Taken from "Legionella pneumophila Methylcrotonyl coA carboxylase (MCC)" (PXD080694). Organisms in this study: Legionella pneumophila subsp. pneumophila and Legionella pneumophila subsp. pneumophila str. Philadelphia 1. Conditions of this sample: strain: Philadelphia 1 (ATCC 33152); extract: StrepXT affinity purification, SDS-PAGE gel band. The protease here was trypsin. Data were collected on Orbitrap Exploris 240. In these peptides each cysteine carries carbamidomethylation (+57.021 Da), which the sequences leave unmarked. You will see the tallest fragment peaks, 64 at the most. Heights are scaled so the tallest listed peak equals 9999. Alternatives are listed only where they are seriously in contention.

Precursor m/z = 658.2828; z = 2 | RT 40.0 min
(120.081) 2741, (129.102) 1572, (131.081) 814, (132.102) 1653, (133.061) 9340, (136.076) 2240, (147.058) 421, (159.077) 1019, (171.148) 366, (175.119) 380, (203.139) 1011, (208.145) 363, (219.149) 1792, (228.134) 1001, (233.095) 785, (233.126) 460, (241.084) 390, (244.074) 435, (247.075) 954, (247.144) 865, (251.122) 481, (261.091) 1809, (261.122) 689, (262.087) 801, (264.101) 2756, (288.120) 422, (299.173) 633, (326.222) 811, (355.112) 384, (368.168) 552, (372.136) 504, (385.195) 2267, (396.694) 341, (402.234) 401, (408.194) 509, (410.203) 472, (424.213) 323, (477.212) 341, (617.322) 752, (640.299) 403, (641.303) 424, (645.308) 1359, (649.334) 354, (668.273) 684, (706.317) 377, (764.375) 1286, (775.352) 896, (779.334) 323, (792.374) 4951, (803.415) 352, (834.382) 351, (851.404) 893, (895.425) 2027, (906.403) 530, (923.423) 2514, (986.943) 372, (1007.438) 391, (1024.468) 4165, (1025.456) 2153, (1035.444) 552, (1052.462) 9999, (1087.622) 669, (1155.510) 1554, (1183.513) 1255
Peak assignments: y1 +N = 133.061, y2 +M = 264.101, b3 +NNR = 385.195, b5 +PY = 645.308, b6 +F = 792.374, b6(2+) = 396.694, b7 +M = 923.423, b8 +E = 1052.462, b9 +M = 1183.513, y2-NH3 = 247.075, b3-NH3 = 368.168, b6-NH3 = 775.352, b7-NH3 = 906.403, b8-NH3 = 1035.444, a7 = 895.425, a8 = 1024.468, a9 = 1155.510, internal-ME-CO = 233.095, internal-PY-CO = 233.126, internal-ME = 261.091, internal-PY = 261.122, internal-PYF = 408.194, internal-PYFME = 668.273, F immonium = 120.081, Y immonium = 136.076
Top candidate: NNRPYFMEMN (high, 99%)
Elemental formula: C56H82N16O17S2; Calculated mass: 1314.5485 Da; Precursor mass error: +1.9 ppm; Share of listed intensity explained: 68%; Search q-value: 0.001; Organism: Legionella pneumophila; Observed mass: 1314.551 Da; Order not fixed by the main ion series: N1-R3, P4-Y5